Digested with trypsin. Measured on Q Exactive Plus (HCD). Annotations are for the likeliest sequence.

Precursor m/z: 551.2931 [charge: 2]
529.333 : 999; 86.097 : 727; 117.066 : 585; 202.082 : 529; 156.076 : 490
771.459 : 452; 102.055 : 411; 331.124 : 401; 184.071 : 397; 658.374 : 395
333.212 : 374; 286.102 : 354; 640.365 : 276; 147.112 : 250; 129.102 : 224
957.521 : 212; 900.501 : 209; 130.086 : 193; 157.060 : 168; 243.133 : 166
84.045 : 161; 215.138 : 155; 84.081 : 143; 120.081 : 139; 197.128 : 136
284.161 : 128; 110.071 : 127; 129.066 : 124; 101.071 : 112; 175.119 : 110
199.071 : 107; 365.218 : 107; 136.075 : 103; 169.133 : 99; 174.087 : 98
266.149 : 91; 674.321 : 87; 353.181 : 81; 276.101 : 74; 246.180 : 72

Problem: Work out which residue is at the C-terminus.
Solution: Residue: lysine (K).

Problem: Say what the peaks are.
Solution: y1 +K at 147.112, y2 +V at 246.180, y3 +S at 333.212, y5 +PV at 529.333, y6 +E at 658.374, y7 +I at 771.459, y8 +E at 900.501, y9 +G at 957.521, b2 +(+57.02)-SG at 202.082, b3 +E at 331.124, y1-18 at 129.102, y1-17 at 130.086, y6-18 at 640.365, b2-18 at 184.071, a1 at 117.066, a2 at 174.087, int(PV-28) at 169.133, int(PV) at 197.128, int(EI-28) at 215.138, int(EI) at 243.133, int(PVS-18) at 266.149, int(PVS) at 284.161, imm(E-18) at 84.045, imm(K-17) at 84.081, imm(L/I) at 86.097, imm(E) at 102.055

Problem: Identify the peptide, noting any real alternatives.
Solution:
  (+57.02)-SGEIEPVSVK [0.90]